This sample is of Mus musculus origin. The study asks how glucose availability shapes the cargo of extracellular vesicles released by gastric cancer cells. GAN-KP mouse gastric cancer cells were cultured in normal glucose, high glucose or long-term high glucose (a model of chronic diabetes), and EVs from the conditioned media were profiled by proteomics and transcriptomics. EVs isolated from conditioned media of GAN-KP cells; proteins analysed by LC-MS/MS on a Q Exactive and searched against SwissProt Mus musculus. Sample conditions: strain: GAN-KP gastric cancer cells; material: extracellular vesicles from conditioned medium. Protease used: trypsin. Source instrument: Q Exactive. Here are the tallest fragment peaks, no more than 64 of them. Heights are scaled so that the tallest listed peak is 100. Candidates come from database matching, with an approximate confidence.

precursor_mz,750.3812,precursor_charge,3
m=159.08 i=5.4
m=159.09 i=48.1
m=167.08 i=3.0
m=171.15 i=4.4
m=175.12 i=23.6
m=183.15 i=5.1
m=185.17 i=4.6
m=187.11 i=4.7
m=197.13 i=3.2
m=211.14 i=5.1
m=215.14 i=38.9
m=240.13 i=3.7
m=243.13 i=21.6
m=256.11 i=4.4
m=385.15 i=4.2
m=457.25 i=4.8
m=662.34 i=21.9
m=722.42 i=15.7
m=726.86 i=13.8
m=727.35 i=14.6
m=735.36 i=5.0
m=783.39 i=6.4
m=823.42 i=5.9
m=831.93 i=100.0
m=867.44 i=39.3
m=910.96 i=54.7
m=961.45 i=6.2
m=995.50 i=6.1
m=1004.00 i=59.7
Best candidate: LEWSAPLESGGREDLTYAVR (90%)
Mass error: +4.2 ppm
Explained intensity: 85%
Precursor neutral mass: 2248.122 Da
Fragment assignments: immonium W = 159.09 | y1 = 175.12 | int PL-CO = 183.15 | int PL = 211.14 | a2 = 215.14 | b2 = 243.13 | y12²⁺ = 662.34 | y6 = 722.42 | y13²⁺ = 726.86 | y15-NH3²⁺ = 823.42 | y15²⁺ = 831.93 | y16²⁺ = 867.44 | y17²⁺ = 910.96 | y18²⁺ = 1004.00